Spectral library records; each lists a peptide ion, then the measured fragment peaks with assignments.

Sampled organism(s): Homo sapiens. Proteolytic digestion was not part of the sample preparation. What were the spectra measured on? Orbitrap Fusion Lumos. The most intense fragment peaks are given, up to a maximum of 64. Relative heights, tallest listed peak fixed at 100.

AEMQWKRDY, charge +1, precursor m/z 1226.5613
129.102 : 16; 159.091 : 6 immonium W; 170.059 : 3; 201.086 : 13 b2; 260.105 : 21 internal MQ
268.176 : 4; 270.122 : 3; 298.154 : 16; 315.180 : 11 internal WK; 332.126 : 10 b3
349.152 : 13; 383.203 : 4; 425.229 : 3; 436.181 : 7; 453.207 : 9 y3
454.254 : 4; 460.185 : 15 b4; 467.639 : 3; 564.274 : 12 y4-NH3; 569.278 : 4
581.302 : 8 y4; 587.294 : 3; 596.840 : 3; 601.242 : 7; 602.271 : 3
612.520 : 3; 618.268 : 7 a5; 628.249 : 3 b5-H2O; 646.263 : 14 b5; 676.710 : 3
750.355 : 11 y5-NH3; 756.349 : 3 b6-H2O; 767.381 : 7 y5; 799.295 : 3; 828.377 : 3
830.380 : 3; 845.409 : 3; 853.636 : 3; 863.418 : 7; 870.418 : 3
878.416 : 5 y6-NH3; 895.429 : 8; 902.462 : 7 a7; 912.466 : 3; 913.432 : 11 b7-NH3
930.461 : 19 b7; 947.488 : 5; 948.468 : 22; 973.496 : 8; 1003.456 : 4
1009.453 : 7 y7-NH3; 1026.479 : 57 y7; 1028.461 : 14 b8-NH3; 1029.450 : 4; 1045.485 : 33 b8
1046.472 : 6; 1062.495 : 4; 1063.496 : 100; 1081.311 : 3; 1115.821 : 3
1191.526 : 7; 1205.607 : 4; 1208.553 : 10 p-H2O; 1209.530 : 32 p-NH3
P(correct): 99%

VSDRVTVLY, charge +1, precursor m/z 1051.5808
129.102 : 9; 187.107 : 5 b2; 201.123 : 6 internal VT; 203.066 : 4 internal SD; 255.108 : 7
282.180 : 6; 295.164 : 8 y2; 302.133 : 4 b3; 342.140 : 28; 354.176 : 4
413.214 : 5; 416.214 : 5; 423.198 : 4; 430.240 : 9 a4; 437.213 : 5
441.208 : 46 b4-NH3; 458.234 : 42 b4; 495.255 : 3; 497.271 : 4; 512.282 : 14
515.281 : 6; 524.245 : 15; 529.307 : 8 a5; 540.275 : 15 b5-NH3; 542.256 : 8
554.293 : 4; 557.303 : 7 b5; 587.386 : 6; 595.319 : 4; 596.295 : 3
598.318 : 3; 605.303 : 6; 613.329 : 9; 616.328 : 3; 623.313 : 43
630.355 : 4 a6; 640.340 : 4 b6-H2O; 641.324 : 28 b6-NH3; 658.350 : 9 b6; 685.396 : 5
694.385 : 5; 706.424 : 5; 712.388 : 7; 722.382 : 16; 729.425 : 23 a7
733.423 : 9 y6-NH3; 740.393 : 10 b7-NH3; 750.449 : 95 y6; 754.406 : 4; 756.434 : 4
757.419 : 25 b7; 775.430 : 7; 842.508 : 34 a8; 844.486 : 5; 853.474 : 4 b8-NH3
865.473 : 7 y7; 870.502 : 49 b8; 888.513 : 100; 986.533 : 3; 1005.575 : 3
1007.549 : 34; 1016.538 : 3; 1021.566 : 12; 1033.566 : 58 p-H2O
P(correct): 99%

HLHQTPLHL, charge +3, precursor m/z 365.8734
110.071 : 62 immonium H; 120.081 : 12; 129.102 : 6; 132.102 : 9 y1; 136.076 : 4
140.070 : 3; 156.076 : 4; 183.149 : 3; 185.092 : 3; 212.624 : 2
223.155 : 10 a2; 251.150 : 24 b2; 269.160 : 27 y2; 278.633 : 2; 286.158 : 3
286.649 : 5; 300.155 : 5 b5-H2O(2+); 313.163 : 2; 330.687 : 3; 331.164 : 3
348.201 : 7 internal PLH; 360.213 : 29 a3; 368.216 : 3; 370.197 : 41 b3-H2O; 382.243 : 4 y3
388.208 : 20 b3; 392.228 : 4; 396.245 : 8; 405.234 : 16; 407.202 : 2
416.748 : 3; 479.297 : 18 y4; 488.271 : 6 a4; 516.266 : 18 b4; 554.265 : 4
556.261 : 2; 573.286 : 9; 580.344 : 4 y5; 600.293 : 4 b5-NH3; 617.313 : 13 b5
653.314 : 5; 670.339 : 9; 672.401 : 3; 696.355 : 5 b6-H2O; 714.366 : 8 b6
745.455 : 4; 782.430 : 2; 827.448 : 7 b7; 842.469 : 4; 860.483 : 11
866.464 : 5; 877.495 : 3; 885.524 : 6; 894.521 : 3; 895.518 : 22
919.518 : 18; 922.520 : 4; 929.506 : 4; 936.548 : 6; 947.516 : 13
965.524 : 21; 982.551 : 100; 1078.608 : 16; 1095.634 : 68
P(correct): 99%

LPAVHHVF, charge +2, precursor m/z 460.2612
110.071 : 4 immonium H; 113.035 : 4; 120.081 : 6 immonium F; 127.050 : 3; 129.102 : 7
132.102 : 5; 155.081 : 2; 166.086 : 3 y1; 169.097 : 3; 182.092 : 3
183.149 : 4 a2; 185.128 : 2; 199.071 : 9; 201.087 : 13; 202.107 : 4
203.139 : 6; 211.144 : 3 b2; 213.087 : 21; 215.102 : 20; 219.097 : 4
231.097 : 14; 257.112 : 4; 265.154 : 4 y2; 275.125 : 3; 319.149 : 28
330.184 : 2; 343.208 : 3; 371.241 : 2; 374.194 : 3 internal VHH; 402.213 : 8 y3
405.225 : 4 internal PAVH; 444.318 : 4; 445.229 : 5 internal AVHH; 450.786 : 37; 514.287 : 3
518.307 : 3 b5; 539.272 : 5 y4; 542.283 : 25 internal PAVHH; 544.299 : 6; 572.411 : 6
586.335 : 3; 588.387 : 3; 613.355 : 12; 638.339 : 7 y5; 641.350 : 28 internal PAVHHV
655.367 : 15 b6; 681.413 : 6; 698.431 : 5; 699.416 : 4; 709.376 : 17 y6
719.481 : 9; 726.437 : 5; 742.458 : 14; 769.469 : 16; 770.455 : 8
787.478 : 6; 788.469 : 4; 806.428 : 93 y7; 855.545 : 3; 882.553 : 5
901.555 : 100; 918.575 : 17; 919.511 : 6 p; 1147.587 : 3
P(correct): 99%

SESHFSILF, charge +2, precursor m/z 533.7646
120.081 : 10 immonium F; 129.102 : 1; 136.075 : 1; 166.086 : 14 y1; 182.081 : 1
217.081 : 1 b2; 279.169 : 4 y2; 300.154 : 1; 303.739 : 1; 346.656 : 1
348.746 : 1; 349.136 : 1; 369.159 : 1; 377.035 : 1; 380.684 : 3
381.655 : 1; 392.080 : 1; 407.158 : 1; 411.157 : 1; 420.653 : 2
423.350 : 1; 425.701 : 4; 435.533 : 1; 441.139 : 1; 441.170 : 1 b4
442.676 : 2; 452.210 : 1; 452.715 : 2; 468.191 : 1; 490.226 : 1
511.228 : 1; 525.228 : 4; 567.673 : 1; 588.239 : 4 b5; 631.771 : 1
657.262 : 4 b6-H2O; 670.158 : 1; 675.273 : 6 b6; 675.747 : 1; 707.135 : 1
742.348 : 2; 752.336 : 2; 760.363 : 2 a7; 770.342 : 17 b7-H2O; 788.355 : 17 b7
790.316 : 1; 797.373 : 1; 873.446 : 1 a8; 883.425 : 2 b8-H2O; 901.441 : 10 b8
907.380 : 6; 919.795 : 2; 930.061 : 1; 936.362 : 3; 953.385 : 36
1052.768 : 1; 1066.469 : 100
P(correct): 99%